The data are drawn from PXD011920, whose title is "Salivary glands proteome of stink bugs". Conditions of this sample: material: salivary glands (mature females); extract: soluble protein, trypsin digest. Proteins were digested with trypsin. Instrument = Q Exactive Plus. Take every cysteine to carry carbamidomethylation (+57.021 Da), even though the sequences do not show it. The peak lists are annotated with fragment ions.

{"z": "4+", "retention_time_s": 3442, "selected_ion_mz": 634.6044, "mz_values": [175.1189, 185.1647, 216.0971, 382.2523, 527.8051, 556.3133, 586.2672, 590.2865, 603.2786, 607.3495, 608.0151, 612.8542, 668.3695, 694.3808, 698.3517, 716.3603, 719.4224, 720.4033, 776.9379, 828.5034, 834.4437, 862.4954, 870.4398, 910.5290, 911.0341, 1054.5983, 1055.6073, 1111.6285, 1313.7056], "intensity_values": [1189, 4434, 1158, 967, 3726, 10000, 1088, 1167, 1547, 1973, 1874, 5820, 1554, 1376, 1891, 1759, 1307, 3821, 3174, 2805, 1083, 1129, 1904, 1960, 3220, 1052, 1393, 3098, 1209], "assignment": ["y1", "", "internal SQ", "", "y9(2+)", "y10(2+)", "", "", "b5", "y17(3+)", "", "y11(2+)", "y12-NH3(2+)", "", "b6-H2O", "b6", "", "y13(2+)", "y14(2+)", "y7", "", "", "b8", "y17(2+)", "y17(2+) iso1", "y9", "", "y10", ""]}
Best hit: QITEMLPGILSQLGPEGLNQLKR
Match confidence: high, 90%
Error: -0.2 ppm
Stretches of unproven order: Q1-M5, P7-G8, S11-Q12, P15-E16, G17-K22